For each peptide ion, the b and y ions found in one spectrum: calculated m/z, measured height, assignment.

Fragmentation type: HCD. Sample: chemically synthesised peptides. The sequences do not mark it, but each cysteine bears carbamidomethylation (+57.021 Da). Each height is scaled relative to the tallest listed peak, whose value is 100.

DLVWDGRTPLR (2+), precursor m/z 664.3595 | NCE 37
175.119 60% (y1)
229.118 64% (b2)
288.203 1% (y2)
321.706 1% (y5²⁺)
328.187 12% (b3)
350.217 100% (y6²⁺)
385.256 16% (y3)
407.730 5% (y7²⁺)
486.303 13% (y4)
500.770 9% (y8²⁺)
514.266 3% (b4)
550.304 9% (y9²⁺)
606.846 62% (y10²⁺)
629.293 1% (b5)
699.426 5% (y6)
814.453 3% (y7)
842.416 6% (b7)
943.463 4% (b8)
1000.532 2% (y8)
1153.600 8% (b10)

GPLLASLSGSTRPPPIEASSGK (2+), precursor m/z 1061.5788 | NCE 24
147.113 7% (y1)
268.166 12% (b3)
291.166 10% (y3)
378.198 15% (y4)
381.250 7% (b4)
449.235 26% (y5)
539.319 8% (b6)
578.278 13% (y6)
835.939 11% (y17²⁺)
871.458 14% (y18²⁺)
885.468 9% (y9)
928.000 11% (y19²⁺)
982.520 88% (y10)
988.526 10% (b21²⁺)
1140.637 100% (b12)
1326.701 10% (y13)
1383.723 21% (y14)
1470.755 21% (y15)
1544.880 11% (b16)
1583.839 13% (y16)
1670.871 9% (y17)
1673.922 18% (b17)
1741.908 10% (y18)

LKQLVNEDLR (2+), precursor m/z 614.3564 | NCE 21
175.119 5% (y1)
242.186 50% (b2)
288.203 100% (y2)
370.245 24% (b3)
403.230 5% (y3)
483.329 14% (b4)
493.767 16% (y8²⁺)
532.273 5% (y4)
557.814 31% (y9²⁺)
582.397 18% (b5)
646.315 40% (y5)
696.440 4% (b6)
745.384 32% (y6)
825.483 2% (b7)
858.468 40% (y7)
940.510 73% (b8)
986.527 92% (y8)
1053.594 4% (b9)

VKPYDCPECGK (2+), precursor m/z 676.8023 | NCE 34
147.113 6% (y1)
204.134 11% (y2)
228.171 20% (b2)
325.223 1% (b3)
364.165 38% (y3)
375.649 1% (y6²⁺)
493.208 5% (y4)
514.694 2% (y8²⁺)
563.221 65% (y9²⁺)
590.260 87% (y5)
627.268 13% (y10²⁺)
750.291 52% (y6)
865.318 51% (y7)
1028.381 37% (y8)
1125.434 100% (y9)

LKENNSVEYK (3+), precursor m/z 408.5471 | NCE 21
147.113 20% (y1)
242.186 6% (b2)
269.647 9% (y4²⁺)
300.161 16% (b5²⁺)
310.176 49% (y2)
313.163 16% (y5²⁺)
343.677 32% (b6²⁺)
439.219 87% (y3)
538.287 100% (y4)
555.775 53% (y9²⁺)
599.315 20% (b5)
625.319 34% (y5)
686.347 19% (b6)

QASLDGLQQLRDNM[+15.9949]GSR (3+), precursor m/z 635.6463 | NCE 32
175.119 9% (y1)
200.103 18% (b2)
287.135 4% (b3)
319.172 3% (y3)
426.193 8% (y7²⁺)
482.735 5% (y8²⁺)
546.764 11% (y9²⁺)
580.251 9% (y5)
610.794 22% (y10²⁺)
695.846 100% (y12²⁺)
753.360 94% (y13²⁺)
809.902 22% (y14²⁺)
853.418 67% (y15²⁺)
888.937 13% (y16²⁺)

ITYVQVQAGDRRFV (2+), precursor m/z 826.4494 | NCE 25
421.256 7% (y3)
477.271 6% (b4)
577.357 100% (y4)
605.329 10% (b5)
694.376 15% (b12²⁺)
704.398 16% (b6)
767.910 12% (b13²⁺)
832.456 5% (b7)
903.493 6% (b8)
1075.542 27% (b10)

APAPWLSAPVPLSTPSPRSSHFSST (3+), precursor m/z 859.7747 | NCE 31
120.066 2% (y1)
169.097 43% (b2)
207.098 6% (y2)
240.134 16% (b3)
294.130 2% (y3)
337.187 11% (b4)
441.198 3% (y4)
503.241 2% (y9²⁺)
523.266 9% (b5)
578.257 4% (y5)
595.283 16% (y11²⁺)
636.350 17% (b6)
645.807 6% (y12²⁺)
689.323 7% (y13²⁺)
723.382 11% (b7)
794.392 100% (y15²⁺)
843.926 4% (y16²⁺)
891.472 2% (b9)
892.452 19% (y17²⁺)
927.971 5% (y18²⁺)
971.487 7% (y19²⁺)
990.541 38% (b10)
1000.534 2% (b20²⁺)
1005.475 10% (y9)
1028.029 5% (y20²⁺)
1069.063 4% (b21²⁺)
1092.507 6% (y10)
1121.069 1% (y21²⁺)
1169.595 3% (y22²⁺)
1189.560 74% (y11)
1200.678 1% (b12)
1205.114 1% (y23²⁺)
1290.607 14% (y12)
1377.639 25% (y13)
1490.723 7% (y14)
1587.776 36% (y15)
1686.845 2% (y16)
1783.897 8% (y17)
1941.966 1% (y19)